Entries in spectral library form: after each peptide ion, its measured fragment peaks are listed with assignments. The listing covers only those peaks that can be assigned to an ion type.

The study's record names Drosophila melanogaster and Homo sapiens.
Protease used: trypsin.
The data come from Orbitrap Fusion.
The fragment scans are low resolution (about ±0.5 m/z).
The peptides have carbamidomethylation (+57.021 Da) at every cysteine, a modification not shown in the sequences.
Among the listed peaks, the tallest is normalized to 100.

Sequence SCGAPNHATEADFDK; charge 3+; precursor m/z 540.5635
120.17=24 (imm F),
129.16=86 (y1-H2O),
147.10=48 (y1),
220.12=22 (a2),
248.06=38 (b2),
262.13=32 (y2),
305.10=24 (b3),
409.20=37 (y3),
449.08=14 (y8++ or b9++),
517.28=39 (y9++),
524.20=14 (y4),
574.29=17 (y10++),
595.28=28 (y5),
622.66=84 (y11++),
658.31=20 (y12++),
686.78=100 (y13++),
724.18=16 (b7 or y6),
896.24=38 (y8 or b9)
Chance of being right: 99%

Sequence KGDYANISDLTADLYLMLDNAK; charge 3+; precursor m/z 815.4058
135.99=58 (imm Y),
201.07=31 (y2-NH3),
218.09=27 (y2),
332.11=32 (y3),
447.15=24 (y4),
560.08=31 (y5),
589.69=55 (b11++),
649.32=23 (b6),
682.54=36 (b13++),
691.20=100 (y6),
692.24=32 (y6 isotope),
739.32=24 (b14++),
762.19=30 (b7),
804.33=64 (y7),
820.69=24 (b15++),
889.36=27 (y16-H2O++),
964.23=45 (b9),
1057.16=32 (b19++)
Chance of being right: 99%

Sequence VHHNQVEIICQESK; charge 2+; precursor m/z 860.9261
129.05=29 (y1-H2O),
234.06=20 (y2),
237.06=34 (b2),
345.12=10 (y3-H2O),
374.08=23 (b3),
491.05=10 (y4),
651.12=30 (y5),
742.84=100 (y12++),
764.23=17 (y6),
811.32=74 (y13++),
844.29=17 (b7),
845.47=11 (b7 isotope),
851.87=38 (prec-H2O++),
877.39=12 (y7),
1006.36=17 (y8)
Chance of being right: 99%

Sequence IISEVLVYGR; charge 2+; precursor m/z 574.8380
136.08=8 (imm Y),
175.13=7 (y1),
199.16=60 (a2),
227.19=20 (b2),
232.12=4 (y2),
296.13=3 (b3-H2O),
314.12=4 (b3),
395.13=9 (y3),
443.24=3 (b4),
494.24=13 (y4),
495.23=4 (y4 isotope),
542.28=3 (b5),
607.24=26 (y5),
608.16=8 (y5 isotope),
706.32=18 (y6),
707.31=6 (y6 isotope),
835.32=9 (y7),
836.32=4 (y7 isotope),
922.33=100 (y8),
923.30=43 (y8 isotope),
1035.42=9 (y9),
1036.43=4 (y9 isotope)
Chance of being right: 99%

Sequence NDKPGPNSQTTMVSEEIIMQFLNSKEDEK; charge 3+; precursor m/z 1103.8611
129.12=95 (y1-H2O),
147.00=26 (y1),
276.10=37 (y2),
341.08=36 (b3-NH3),
358.10=33 (b3),
391.07=22 (y3),
520.07=41 (y4),
729.20=23 (b14++),
735.27=45 (y6),
741.34=43 (y12++),
849.39=68 (y7),
850.31=45 (y7 isotope),
858.42=54 (b16++),
862.28=27 (y14++),
915.25=31 (b17++),
962.47=49 (y8),
963.47=32 (y8 isotope),
970.34=31 (y16++),
1055.16=100 (b28+++),
1101.19=28 (b20++),
1109.47=49 (y9),
1110.39=34 (y9 isotope),
1237.59=29 (y10)
Chance of being right: 99%